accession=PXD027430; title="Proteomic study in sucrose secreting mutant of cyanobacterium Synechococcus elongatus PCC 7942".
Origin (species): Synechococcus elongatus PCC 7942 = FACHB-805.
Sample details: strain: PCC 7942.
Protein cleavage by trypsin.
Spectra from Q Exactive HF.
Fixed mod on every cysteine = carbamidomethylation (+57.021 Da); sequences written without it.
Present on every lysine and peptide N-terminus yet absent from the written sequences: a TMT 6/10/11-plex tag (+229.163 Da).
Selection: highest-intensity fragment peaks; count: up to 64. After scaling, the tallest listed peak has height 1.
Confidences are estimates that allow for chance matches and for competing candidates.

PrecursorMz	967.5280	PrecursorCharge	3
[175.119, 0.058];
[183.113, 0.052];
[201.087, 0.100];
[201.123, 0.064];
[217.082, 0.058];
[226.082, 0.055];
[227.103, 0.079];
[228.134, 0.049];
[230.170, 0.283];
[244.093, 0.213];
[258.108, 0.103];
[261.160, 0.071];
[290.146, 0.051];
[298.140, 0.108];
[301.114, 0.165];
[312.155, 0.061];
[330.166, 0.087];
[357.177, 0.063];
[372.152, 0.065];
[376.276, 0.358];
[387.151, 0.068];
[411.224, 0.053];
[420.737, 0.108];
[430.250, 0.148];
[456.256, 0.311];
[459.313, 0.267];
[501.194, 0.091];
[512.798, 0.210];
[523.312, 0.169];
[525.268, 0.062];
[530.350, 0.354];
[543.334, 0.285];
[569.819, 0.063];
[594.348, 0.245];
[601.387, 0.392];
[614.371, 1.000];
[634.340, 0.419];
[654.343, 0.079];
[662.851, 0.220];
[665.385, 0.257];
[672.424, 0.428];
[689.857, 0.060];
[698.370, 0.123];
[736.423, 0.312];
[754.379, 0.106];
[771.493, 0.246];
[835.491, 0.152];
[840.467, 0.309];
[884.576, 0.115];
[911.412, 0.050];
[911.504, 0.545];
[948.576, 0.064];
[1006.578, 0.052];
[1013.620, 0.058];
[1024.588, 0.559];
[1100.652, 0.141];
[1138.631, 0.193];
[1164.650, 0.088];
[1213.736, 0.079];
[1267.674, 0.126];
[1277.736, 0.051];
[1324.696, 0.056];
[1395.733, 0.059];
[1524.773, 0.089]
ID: AEIAPEALNEGAEVLSELVAAAM(+15.99)K
Probability correct: 0.99
Mods: oxidation on M23
Monoisotopic mass: 2899.5618 Da
Bonds covered: 20 of 23
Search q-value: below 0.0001
Species: Synechococcus elongatus
Precursor neutral mass: 2899.562 Da
What each peak is:
* 183.113 = internal-LS-H2O
* 201.087 = internal-EA
* 201.123 = internal-LS
* 217.082 = internal-SE
* 226.082 = internal-NE-H2O
* 227.103 = internal-PE
* 228.134 = internal-LN
* 230.170 = whole tag
* 244.093 = internal-NE
* 258.108 = internal-EGA
* 298.140 = internal-APE
* 301.114 = internal-NEG
* 312.155 = internal-LSE-H2O
* 330.166 = internal-LSE
* 357.177 = internal-LNE
* 372.152 = internal-NEGA
* 376.276 = y1
* 387.151 = internal-EGAE
* 411.224 = internal-EIAP
* 430.250 = b2
* 459.313 = y2-CH4SO
* 523.312 = y2
* 525.268 = internal-PEALN
* 530.350 = y3-CH4SO
* 543.334 = b3
* 594.348 = y3
* 601.387 = y4-CH4SO
* 614.371 = b4
* 665.385 = y4
* 672.424 = y5-CH4SO
* 736.423 = y5
* 771.493 = y6-CH4SO
* 835.491 = y6
* 840.467 = b6
* 884.576 = y7-CH4SO
* 911.504 = b7
* 948.576 = y7
* 1006.578 = b8-H2O
* 1013.620 = y8-CH4SO
* 1024.588 = b8
* 1100.652 = y9-CH4SO
* 1138.631 = b9
* 1164.650 = y9
* 1213.736 = y10-CH4SO
* 1267.674 = b10
* 1277.736 = y10
* 1324.696 = b11
* 1395.733 = b12
* 1524.773 = b13